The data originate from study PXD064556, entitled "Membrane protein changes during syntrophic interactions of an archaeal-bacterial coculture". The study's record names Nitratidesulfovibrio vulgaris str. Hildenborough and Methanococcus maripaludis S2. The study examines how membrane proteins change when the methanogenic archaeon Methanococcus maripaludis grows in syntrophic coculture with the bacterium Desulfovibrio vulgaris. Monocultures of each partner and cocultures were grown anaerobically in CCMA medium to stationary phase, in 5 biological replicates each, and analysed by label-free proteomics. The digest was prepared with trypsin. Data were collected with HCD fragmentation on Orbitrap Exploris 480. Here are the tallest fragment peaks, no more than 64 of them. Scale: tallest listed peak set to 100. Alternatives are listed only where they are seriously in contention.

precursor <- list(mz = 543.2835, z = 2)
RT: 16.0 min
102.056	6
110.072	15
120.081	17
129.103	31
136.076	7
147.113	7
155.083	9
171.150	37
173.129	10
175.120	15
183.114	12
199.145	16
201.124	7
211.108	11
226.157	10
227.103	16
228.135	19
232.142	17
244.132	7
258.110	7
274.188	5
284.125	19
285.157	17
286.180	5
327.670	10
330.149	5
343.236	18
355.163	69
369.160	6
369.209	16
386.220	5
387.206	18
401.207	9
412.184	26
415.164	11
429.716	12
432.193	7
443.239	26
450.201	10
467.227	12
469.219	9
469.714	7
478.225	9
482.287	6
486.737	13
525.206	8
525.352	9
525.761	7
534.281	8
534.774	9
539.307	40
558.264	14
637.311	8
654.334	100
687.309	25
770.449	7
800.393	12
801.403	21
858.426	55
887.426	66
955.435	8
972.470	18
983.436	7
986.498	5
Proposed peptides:
* VVSLEDGPGGR, 99%
Monoisotopic mass: 1084.5513 Da
Mass error: +1.1 ppm
Cleavages seen: 9 of 10
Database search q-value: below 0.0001
Protein match: CusB-like barrel-sandwich hybrid domain-containing protein (DVU_2636, Q728G7)
Protein positions: 275-285
Taxon: Nitratidesulfovibrio vulgaris
Measured neutral mass: 1084.552 Da
Order not fixed by the main ion series: P8-G9
Ion assignments: 102.056 [immonium E], 171.150 [a2+], 175.120 [y1+], 199.145 [b2+], 232.142 [y2+], 286.180 [b3+], 386.220 [y4+], 443.239 [y5+], 534.281 [p-H2O++], 534.774 [p-NH3++], 558.264 [y6+], 687.309 [y7+], 800.393 [y8+], 887.426 [y9+], 986.498 [y10+]